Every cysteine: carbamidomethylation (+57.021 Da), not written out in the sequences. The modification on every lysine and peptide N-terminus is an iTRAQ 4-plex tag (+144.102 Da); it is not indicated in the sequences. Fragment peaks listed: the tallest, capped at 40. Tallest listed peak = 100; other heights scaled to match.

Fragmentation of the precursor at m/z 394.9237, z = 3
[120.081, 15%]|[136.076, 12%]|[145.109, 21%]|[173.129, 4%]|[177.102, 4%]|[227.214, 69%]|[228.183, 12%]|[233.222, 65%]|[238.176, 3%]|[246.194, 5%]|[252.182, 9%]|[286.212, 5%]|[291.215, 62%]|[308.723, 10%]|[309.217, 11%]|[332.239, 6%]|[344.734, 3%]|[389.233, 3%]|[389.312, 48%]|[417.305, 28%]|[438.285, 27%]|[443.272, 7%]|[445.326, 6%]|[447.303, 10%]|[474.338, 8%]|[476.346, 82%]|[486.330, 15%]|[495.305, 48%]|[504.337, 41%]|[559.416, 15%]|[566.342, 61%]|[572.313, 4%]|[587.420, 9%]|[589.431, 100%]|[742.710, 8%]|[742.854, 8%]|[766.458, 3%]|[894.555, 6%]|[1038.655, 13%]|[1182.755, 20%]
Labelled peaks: immonium F at 120.08, whole tag at 145.11, y1 at 291.22, b3(2+) at 309.22, b4(2+) at 344.73, a1 at 389.31, b1 at 417.31, y2 at 438.29, a2 at 476.35, b2-18 at 486.33, y3 at 495.31, b2 at 504.34, y4 at 566.34, a3 at 589.43, y6 at 766.46, precursor at 1182.76
Candidates: {"KSIAGFK": "very high, 99%"}
Chemical formula: C47[13C]9H95N12[15N]3O12
Calculated mass: 1181.7498 Da
Mass error: -0.4 ppm
Bond coverage: 6 of 6
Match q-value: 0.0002
Precursor neutral mass: 1181.749 Da
Stretches of unproven order: none

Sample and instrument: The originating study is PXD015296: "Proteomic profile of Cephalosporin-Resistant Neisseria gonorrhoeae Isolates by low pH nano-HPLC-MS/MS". The biological source of the sample is Neisseria gonorrhoeae. The protein sample was treated with trypsin for digestion. Mass spectrometer used: Q Exactive.